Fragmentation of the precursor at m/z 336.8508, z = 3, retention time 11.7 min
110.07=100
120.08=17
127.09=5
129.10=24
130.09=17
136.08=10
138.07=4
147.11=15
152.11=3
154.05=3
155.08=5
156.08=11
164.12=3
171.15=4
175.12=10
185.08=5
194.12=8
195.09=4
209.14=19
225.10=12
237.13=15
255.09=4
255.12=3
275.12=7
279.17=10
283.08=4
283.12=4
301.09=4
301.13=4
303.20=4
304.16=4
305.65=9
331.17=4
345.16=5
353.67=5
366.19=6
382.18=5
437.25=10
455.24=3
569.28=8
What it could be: {"HVFANHGVK": "near certain, 99%"}
PTMs: none | Precursor error: +0.5 ppm | Explained intensity: 64% | Stretches of unproven order: H1-V2, F3-A4
Fragment matches: Imm-H 110.07 | Imm-F 120.08 | y1-H2O 129.10 | y1-NH3 130.09 | y1 147.11 | y3++ 152.11 | internal HG 195.09 | a2 209.14 | b2 237.13 | y3 303.20 | prec-NH3+++ 331.17 | b6-NH3++ 345.16 | b6++ 353.67 | b3-H2O 366.19 | b7++ 382.18 | b4 455.24 | b5 569.28

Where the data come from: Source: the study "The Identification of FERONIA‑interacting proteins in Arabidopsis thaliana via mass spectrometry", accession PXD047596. The sample originates from Arabidopsis thaliana. The sample was digested using trypsin. Instrument: Q Exactive HF-X (fragmentation by HCD).